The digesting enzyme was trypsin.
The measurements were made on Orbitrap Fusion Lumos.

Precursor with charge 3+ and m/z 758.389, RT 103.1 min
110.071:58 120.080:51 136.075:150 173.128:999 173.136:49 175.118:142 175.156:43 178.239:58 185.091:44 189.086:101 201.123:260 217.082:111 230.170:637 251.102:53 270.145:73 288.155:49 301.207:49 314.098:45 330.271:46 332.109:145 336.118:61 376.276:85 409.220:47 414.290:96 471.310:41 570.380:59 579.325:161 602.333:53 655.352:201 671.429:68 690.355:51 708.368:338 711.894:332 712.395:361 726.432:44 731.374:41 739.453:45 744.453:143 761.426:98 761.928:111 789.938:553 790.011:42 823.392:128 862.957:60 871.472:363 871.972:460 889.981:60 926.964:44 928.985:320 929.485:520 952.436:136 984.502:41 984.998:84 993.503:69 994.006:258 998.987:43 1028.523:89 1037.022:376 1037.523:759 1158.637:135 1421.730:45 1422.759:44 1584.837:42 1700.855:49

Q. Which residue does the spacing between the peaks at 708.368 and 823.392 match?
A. Taking the difference yields 115.024, in agreement with aspartate (D), residue mass 115.027.

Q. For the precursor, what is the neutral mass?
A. With 1.00728 as the proton mass, (m/z − 1.00728) × 3 = 2272.145 Da.

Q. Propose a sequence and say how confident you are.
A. SLSEDYGVLK[TMT6plex]EDEGIAYR
Confidence: 99%
Alternatives: none

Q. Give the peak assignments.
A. 175.118 is y1; 409.220 is y3; 579.325 is y5; 708.368 is y6; 823.392 is y7; 952.436 is y8; 655.352 is y9^2+; 711.894 is y10^2+; 761.426 is y11^2+; 789.938 is y12^2+; 871.472 is y13^2+; 928.985 is y14^2+; 993.503 is y15^2+; 1037.022 is y16^2+; 201.123 is b2; 288.155 is b3; 690.355 is y6-H2O; 862.957 is y13-NH3^2+; 984.502 is y15-H2O^2+; 984.998 is y15-NH3^2+; 270.145 is b3-H2O; 173.128 is a2; 189.086 is int SE-CO; 217.082 is int SE; 314.098 is int SED-H2O; 332.109 is int SED; 336.118 is int DYG; 602.333 is int K[TMT6plex]ED; 731.374 is int K[TMT6plex]EDE; 136.075 is imm(Y); 230.170 is tag ion; 712.395 is y10^2+ M+1; 761.928 is y11^2+ M+1; 871.972 is y13^2+ M+1; 929.485 is y14^2+ M+1; 1037.523 is y16^2+ M+1